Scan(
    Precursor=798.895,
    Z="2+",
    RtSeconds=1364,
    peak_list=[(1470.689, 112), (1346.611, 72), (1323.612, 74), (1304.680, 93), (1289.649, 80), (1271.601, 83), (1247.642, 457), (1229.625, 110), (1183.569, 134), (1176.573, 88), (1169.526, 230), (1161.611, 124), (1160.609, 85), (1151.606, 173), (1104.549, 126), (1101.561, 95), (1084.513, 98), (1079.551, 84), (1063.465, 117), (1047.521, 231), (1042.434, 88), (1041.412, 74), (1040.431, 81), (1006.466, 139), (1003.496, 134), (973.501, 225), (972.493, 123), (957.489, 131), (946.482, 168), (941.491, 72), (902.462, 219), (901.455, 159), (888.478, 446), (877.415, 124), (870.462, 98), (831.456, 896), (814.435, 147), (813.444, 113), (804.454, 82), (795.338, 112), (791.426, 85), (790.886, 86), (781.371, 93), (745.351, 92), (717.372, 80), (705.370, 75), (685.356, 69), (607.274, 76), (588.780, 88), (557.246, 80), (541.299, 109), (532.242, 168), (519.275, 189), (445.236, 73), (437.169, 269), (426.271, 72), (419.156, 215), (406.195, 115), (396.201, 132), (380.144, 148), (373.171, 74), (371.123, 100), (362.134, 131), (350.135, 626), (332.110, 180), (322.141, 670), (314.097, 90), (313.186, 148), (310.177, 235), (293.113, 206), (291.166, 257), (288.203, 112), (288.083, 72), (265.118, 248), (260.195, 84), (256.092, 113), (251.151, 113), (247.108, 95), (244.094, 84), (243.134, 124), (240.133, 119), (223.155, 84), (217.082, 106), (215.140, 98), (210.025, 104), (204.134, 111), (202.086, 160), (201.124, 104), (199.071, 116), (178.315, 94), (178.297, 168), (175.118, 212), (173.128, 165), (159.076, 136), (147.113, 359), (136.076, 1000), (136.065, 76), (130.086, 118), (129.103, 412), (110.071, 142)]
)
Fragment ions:
147.11: y1+ +K
204.13: y2+ +G
291.17: y3+ +S
406.20: y4+ +D
519.28: y5+ +L
831.46: y8+ +PSK
946.48: y9+ +D
1047.52: y10+ +T
1160.61: y11+ +L
1247.64: y12+ +S
350.14: b2+ +[Carbamidomethyl]-YE
437.17: b3+ +S
129.10: y1-H2O+
130.09: y1-NH3+
717.37: y7-NH3+
813.44: y8-H2O+
814.44: y8-NH3+
1229.63: y12-H2O+
419.16: b3-H2O+
532.24: b4-H2O+
322.14: a2+
313.19: internal-PSK
373.17: internal-LDSG
426.27: internal-PSKL
541.30: internal-PSKLD
136.08: immonium Y
Candidate: [Carbamidomethyl]-YESLTDPSKLDSGK
Confidence: toss-up
Other contenders: YE[Carbamidomethyl]SLTDPSKLDSGK - long shot
Measured neutral mass: 1595.775 Da

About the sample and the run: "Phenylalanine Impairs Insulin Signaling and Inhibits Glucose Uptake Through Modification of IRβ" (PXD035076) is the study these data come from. Sample species: Homo sapiens. For digestion, trypsin was used. Measured on Orbitrap Fusion Lumos (HCD).